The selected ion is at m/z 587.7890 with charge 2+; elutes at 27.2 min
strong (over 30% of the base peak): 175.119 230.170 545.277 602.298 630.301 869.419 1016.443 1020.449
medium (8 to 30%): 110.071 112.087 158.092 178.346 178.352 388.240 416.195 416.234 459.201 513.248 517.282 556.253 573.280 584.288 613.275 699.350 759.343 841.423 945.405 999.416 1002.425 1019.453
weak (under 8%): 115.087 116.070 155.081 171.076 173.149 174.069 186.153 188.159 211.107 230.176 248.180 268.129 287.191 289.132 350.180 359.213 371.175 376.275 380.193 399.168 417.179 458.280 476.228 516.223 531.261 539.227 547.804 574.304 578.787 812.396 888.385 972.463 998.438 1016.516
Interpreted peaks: 175.12 y1 +R | 476.23 y4 +P(ox)GM | 573.28 y5 +P | 630.30 y6 +G | 759.34 y7 +E | 888.39 y8 +E | 287.19 b1 +(tmt)-G | 416.23 b2 +E | 545.28 b3 +E | 602.30 b4 +G | 699.35 b5 +P | 812.40 b6 +P(ox) | 869.42 b7 +G | 158.09 y1-NH3 | 289.13 y2-NH3 | 459.20 y4-NH3 | 556.25 y5-NH3 | 613.28 y6-NH3 | 371.18 y7-H2O++ | 584.29 b4-H2O | 388.24 a2 | 517.28 a3 | 574.30 a4 | 841.42 a7 | 578.79 precursor-H2O++ | 155.08 internal GP | 171.08 internal P(ox)G | 211.11 internal PP(ox) | 268.13 internal GPP(ox) | 399.17 internal PP(ox)GM | 112.09 immonium R-NH3 | 230.17 tag ion
Best candidate: (tmt)-GEEGPP(ox)GMR
Reliability: 50%
Other candidates: (tmt)-GEEGPPGM(ox)R, probability 45%

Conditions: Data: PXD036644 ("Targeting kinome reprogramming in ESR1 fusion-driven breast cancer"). Species in the dataset: Homo sapiens and Mus musculus. Sample details: material: patient-derived xenograft tumor; clinical group: ER-positive breast cancer; fraction: 05. The proteins had been digested by trypsin. The mass spectrometer used was LTQ Orbitrap, with HCD as the fragmentation method.